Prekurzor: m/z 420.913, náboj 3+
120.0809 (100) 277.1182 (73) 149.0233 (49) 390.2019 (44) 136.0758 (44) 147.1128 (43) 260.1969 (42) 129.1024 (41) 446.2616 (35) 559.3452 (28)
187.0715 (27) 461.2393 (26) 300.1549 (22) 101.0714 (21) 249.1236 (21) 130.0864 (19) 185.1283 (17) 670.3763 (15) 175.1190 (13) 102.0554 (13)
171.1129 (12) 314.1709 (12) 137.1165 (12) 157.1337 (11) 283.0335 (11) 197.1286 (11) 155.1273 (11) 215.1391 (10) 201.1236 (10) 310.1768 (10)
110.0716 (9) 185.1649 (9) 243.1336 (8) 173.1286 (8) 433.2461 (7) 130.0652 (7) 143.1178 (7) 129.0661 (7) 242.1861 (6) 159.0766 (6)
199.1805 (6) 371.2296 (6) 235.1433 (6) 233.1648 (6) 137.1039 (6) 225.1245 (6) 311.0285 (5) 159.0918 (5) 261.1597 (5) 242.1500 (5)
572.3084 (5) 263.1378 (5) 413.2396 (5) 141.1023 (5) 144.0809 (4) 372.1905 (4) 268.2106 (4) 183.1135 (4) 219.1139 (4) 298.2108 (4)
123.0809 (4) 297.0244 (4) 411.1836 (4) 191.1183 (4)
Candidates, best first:
* FELALQLGELK (very strong, 99%)
Modified residues: none
Molecular formula: C59H97N13O17
Bond coverage: 7 of 10
Protein: Coatomer subunit beta' (COPB2, P35606)
Taxon: Homo sapiens
Precursor neutral mass: 1259.717 Da
Ions assigned: 147.1128 y1, 260.1969 y2, 446.2616 y4, 559.3452 y5, 277.1182 b2, 390.2019 b3, 461.2393 b4, 129.1024 y1-H2O, 130.0864 y1-NH3, 242.1861 y2-H2O, 371.2296 y3-H2O, 670.3763 y6-NH3, 372.1905 b3-H2O, 249.1236 a2, 433.2461 a4, 143.1178 int(LG-CO), 157.1337 int(LA-CO), 159.0766 int(GE-CO), 171.1129 int(LG), 185.1283 int(LA), 187.0715 int(GE), 215.1391 int(EL-CO), 225.1245 int(EL-H2O), 242.1500 int(LQ), 243.1336 int(EL), 298.2108 int(LAL), 300.1549 int(LGE), 314.1709 int(ELA), 413.2396 int(LGEL), 101.0714 immonium Q, 102.0554 immonium E, 120.0809 immonium F

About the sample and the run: The sample was prepared from Homo sapiens. The sample: material: breast tumour tissue (FFPE) spiked with super-SILAC mix. Digestion: trypsin. Which fragmentation method? HCD.